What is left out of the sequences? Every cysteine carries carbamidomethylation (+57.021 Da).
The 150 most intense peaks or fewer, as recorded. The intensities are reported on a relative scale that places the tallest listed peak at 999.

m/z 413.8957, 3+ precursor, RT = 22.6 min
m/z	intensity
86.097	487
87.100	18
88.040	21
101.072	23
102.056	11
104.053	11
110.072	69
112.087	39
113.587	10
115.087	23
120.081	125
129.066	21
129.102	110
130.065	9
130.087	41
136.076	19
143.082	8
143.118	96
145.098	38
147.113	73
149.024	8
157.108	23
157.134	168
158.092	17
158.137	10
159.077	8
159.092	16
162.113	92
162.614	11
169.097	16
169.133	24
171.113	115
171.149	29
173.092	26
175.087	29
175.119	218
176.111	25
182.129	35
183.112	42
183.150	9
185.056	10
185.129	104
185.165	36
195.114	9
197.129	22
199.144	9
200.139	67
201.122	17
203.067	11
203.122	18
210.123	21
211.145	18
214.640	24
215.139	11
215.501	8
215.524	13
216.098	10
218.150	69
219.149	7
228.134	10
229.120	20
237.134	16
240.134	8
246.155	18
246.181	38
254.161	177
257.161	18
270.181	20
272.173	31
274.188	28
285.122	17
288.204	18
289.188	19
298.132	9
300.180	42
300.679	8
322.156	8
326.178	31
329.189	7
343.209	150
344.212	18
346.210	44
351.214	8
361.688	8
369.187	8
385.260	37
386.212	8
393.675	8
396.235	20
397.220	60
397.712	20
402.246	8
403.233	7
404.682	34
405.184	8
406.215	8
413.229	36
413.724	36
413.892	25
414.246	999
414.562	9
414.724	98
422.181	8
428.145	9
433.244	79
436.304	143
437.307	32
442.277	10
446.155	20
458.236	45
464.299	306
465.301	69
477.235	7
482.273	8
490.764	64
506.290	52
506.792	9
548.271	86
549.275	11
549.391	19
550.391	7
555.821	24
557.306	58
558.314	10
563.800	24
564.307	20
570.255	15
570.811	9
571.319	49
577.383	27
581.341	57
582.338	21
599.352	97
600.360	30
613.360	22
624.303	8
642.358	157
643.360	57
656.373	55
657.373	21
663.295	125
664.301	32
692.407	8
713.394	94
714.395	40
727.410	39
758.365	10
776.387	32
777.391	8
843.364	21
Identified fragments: 147.113 is y1 +K, 218.150 is y2 +A, 289.188 is y3 +A, 145.098 is y3++, 346.210 is y4 +G, 433.244 is y5 +S, 548.271 is y6 +D, 663.295 is y7 +D, 776.387 is y8 +L, 254.161 is b2 +RP, 351.214 is b3 +P, 176.111 is b3++, 464.299 is b4 +L, 577.383 is b5 +L, 692.407 is b6 +D, 129.102 is y1-H2O, 130.087 is y1-NH3, 200.139 is y2-H2O, 201.122 is y2-NH3, 758.365 is y8-H2O, 237.134 is b2-NH3, 436.304 is a4, 549.391 is a5, 216.098 is int(SGA), 86.097 is immonium L/I, 88.040 is immonium D, 112.087 is immonium R-NH3, 87.100 is immonium L/I isotope, 437.307 is a4 isotope, 465.301 is b4 isotope, 549.275 is y6 isotope, 550.391 is a5 isotope, 664.301 is y7 isotope, 777.391 is y8 isotope
Leading candidate: RPPLLDDSGAAK
Confidence: 99%
Alternative assignments: n/a
Modified residues: none; Calculated mass: 1238.6619 Da; Error: +2.7 ppm; Backbone bonds with an ion: 10 of 11; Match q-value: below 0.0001; Precursor neutral mass: 1238.665 Da; Order not fixed by the main ion series: R1-P2

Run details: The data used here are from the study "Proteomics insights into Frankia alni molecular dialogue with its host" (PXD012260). The material is from Frankia alni ACN14a. The sample: strain: ACN14a. Enzymatic digestion was performed using trypsin. Spectra from Q Exactive.